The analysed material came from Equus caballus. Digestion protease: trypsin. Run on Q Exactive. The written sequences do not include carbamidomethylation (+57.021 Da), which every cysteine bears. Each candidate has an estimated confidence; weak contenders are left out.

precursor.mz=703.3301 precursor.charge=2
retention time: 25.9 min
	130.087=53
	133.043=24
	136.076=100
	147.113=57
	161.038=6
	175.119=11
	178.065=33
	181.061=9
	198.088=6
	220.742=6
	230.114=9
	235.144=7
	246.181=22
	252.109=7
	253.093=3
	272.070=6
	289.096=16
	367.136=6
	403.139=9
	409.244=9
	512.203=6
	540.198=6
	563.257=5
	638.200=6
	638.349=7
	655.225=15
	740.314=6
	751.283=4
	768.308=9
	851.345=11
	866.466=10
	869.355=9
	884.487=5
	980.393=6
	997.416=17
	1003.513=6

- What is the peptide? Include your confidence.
  CQNHDLTQYVK
Conf.: 99%

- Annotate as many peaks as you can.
  130.087  y1-NH3
133.043  a1
136.076  immonium Y
147.113  y1
230.114  int. TQ
246.181  y2
252.109  int. NH
253.093  int. HD
272.070  b2-NH3
289.096  b2
367.136  int. NHD
403.139  b3
409.244  y3
512.203  a4
540.198  b4
638.200  b5-NH3
638.349  y5
655.225  b5
740.314  a6
751.283  b6-NH3
768.308  b6
851.345  b7-H2O
866.466  y7
869.355  b7
980.393  b8-NH3
997.416  b8
1003.513  y8

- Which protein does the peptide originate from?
  lysozyme (LYZ, F7CU94), residues 134 to 144.